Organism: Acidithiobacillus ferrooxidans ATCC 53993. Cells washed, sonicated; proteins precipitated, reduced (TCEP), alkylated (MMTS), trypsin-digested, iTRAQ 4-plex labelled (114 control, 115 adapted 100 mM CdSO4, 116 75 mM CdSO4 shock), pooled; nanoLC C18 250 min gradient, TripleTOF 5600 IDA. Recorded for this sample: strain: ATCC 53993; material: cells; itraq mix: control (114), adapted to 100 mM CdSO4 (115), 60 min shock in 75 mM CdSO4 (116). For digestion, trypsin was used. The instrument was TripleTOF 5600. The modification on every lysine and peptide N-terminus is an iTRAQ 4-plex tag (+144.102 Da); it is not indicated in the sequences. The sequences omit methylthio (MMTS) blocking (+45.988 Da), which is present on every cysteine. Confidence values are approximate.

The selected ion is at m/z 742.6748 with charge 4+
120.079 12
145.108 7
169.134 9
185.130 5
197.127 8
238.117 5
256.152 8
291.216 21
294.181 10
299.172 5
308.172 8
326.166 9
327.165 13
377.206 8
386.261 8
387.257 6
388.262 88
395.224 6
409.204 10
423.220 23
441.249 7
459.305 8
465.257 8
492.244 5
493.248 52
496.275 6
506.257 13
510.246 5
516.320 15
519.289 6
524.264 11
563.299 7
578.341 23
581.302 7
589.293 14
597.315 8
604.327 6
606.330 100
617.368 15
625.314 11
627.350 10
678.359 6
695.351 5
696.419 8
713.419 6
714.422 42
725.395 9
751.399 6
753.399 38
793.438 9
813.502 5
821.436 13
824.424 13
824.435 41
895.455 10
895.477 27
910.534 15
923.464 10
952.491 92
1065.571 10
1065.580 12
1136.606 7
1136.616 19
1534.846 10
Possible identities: {"YANIFAAGIAIAIPPVETTPVPTGAPK": "confident"}
Modified residues: only the fixed ones
Theoretical neutral mass: 2966.6725 Da
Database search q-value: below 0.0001
Precursor neutral mass: 2966.670 Da
Residues the ladder does not order: A2-N3, I11-I13, P14-T19
Ion assignments: 120.079 (Imm-F), 145.108 (whole tag), 169.134 (int. PV-CO), 197.127 (int. PV), 291.216 (y1), 294.181 (int. PPV), 308.172 (b1), 326.166 (int. PVE), 327.165 (int. PTGA), 388.262 (y2), 395.224 (int. TPVP), 423.220 (int. PPVE), 459.305 (y3), 465.257 (a3), 493.248 (b3), 516.320 (y4), 524.264 (int. PPVET), 578.341 (a4), 606.330 (b4), 617.368 (y5), 625.314 (int. PPVETT), 696.419 (y6-H2O), 714.422 (y6), 753.399 (b5), 813.502 (y7), 824.435 (b6), 895.477 (b7), 910.534 (y8), 952.491 (b8), 1065.580 (b9), 1136.616 (b10), 1534.846 (y14)